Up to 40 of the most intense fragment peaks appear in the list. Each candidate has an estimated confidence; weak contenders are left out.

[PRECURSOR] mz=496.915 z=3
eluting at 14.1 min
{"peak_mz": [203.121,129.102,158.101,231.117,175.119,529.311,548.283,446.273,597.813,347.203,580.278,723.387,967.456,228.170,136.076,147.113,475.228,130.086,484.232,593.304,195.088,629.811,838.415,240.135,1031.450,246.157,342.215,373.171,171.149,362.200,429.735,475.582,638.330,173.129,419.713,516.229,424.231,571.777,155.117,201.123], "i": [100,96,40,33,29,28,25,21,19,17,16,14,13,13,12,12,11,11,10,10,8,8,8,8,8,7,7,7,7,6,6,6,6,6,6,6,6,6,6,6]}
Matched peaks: [(175.119, "y1"), (246.157, "y2"), (347.203, "y3"), (446.273, "y4"), (593.304, "y5"), (1031.450, "y9"), (516.229, "y9^2"), (580.278, "y10^2"), (629.811, "y11^2"), (231.117, "b2"), (571.777, "b10^2"), (529.311, "y5-CH4SO"), (723.387, "y7-CH4SO"), (838.415, "y8-CH4SO"), (967.456, "y9-CH4SO"), (484.232, "y9-CH4SO^2"), (548.283, "y10-CH4SO^2"), (597.813, "y11-CH4SO^2"), (203.121, "a2"), (475.582, "precursor-CH4SO^3"), (373.171, "internal KED")]
Suggested sequence: MVVKEDGHM[Oxidation]VTAR (confidence 99%)
Molecular formula: C61H105N19O20S2
Monoisotopic mass: 1487.7225 Da
Matched intensity: 59%
Bonds covered: 8 of 12
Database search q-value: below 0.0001
Protein: Mitochondrial amidoxime reducing component 2 (Mtarc2, Q922Q1)
Residues: 94-106
Taxon: Mus musculus
Peptide ends: one end was not made by the enzyme

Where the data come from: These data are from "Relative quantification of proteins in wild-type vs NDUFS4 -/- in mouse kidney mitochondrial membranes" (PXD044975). The sample was taken from Mus musculus. Recorded for this sample: material: kidney mitochondrial membranes; genotype: wild type; health: healthy; time: age 4-5 weeks. The proteins underwent trypsin digestion. Acquisition details: instrument Q Exactive HF, fragmentation HCD.